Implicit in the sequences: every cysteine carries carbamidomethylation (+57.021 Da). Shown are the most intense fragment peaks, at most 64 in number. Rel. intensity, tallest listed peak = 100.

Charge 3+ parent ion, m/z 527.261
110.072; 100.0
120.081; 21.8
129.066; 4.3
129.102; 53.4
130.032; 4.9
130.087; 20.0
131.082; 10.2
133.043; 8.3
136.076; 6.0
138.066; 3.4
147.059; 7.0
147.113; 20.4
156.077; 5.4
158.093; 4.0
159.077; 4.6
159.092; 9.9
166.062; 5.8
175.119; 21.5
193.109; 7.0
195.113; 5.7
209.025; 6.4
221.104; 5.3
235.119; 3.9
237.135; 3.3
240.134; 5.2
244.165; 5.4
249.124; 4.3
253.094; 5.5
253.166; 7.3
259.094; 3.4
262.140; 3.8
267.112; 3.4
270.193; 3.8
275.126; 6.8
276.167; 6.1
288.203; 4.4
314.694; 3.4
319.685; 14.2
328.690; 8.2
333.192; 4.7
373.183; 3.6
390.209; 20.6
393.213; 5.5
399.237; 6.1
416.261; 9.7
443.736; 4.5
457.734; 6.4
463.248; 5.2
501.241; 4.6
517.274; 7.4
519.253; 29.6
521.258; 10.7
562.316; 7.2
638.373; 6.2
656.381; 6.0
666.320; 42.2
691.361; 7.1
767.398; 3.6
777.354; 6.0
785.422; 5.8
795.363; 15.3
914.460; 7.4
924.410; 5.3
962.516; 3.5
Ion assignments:
175.119  y1 +R
276.167  y2 +T
390.209  y3 +N
519.253  y4 +E
666.320  y5 +F
795.363  y6 +E
924.410  y7 +E
270.193  b2 +IR
399.237  b3 +E
656.381  b5 +KE
328.690  b5(2+)
785.422  b6 +E
393.213  b6(2+)
914.460  b7 +E
457.734  b7(2+)
158.093  y1-NH3
373.183  y3-NH3
501.241  y4-H2O
777.354  y6-H2O
253.166  b2-NH3
319.685  b5-H2O(2+)
767.398  b6-H2O
521.258  p-H2O(3+)
259.094  internal EE
120.081  immonium F
Top candidate: IREKEEEFENTR 99%
Share of listed intensity explained: 41% | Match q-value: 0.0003 | Organism: Trichuris suis | Observed mass: 1578.761 Da | Order taken from the database: I1-R2, K4-E5

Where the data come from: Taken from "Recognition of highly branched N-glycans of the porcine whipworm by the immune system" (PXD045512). The sample is from Trichuris suis. Digest: trypsin. Spectra from Q Exactive.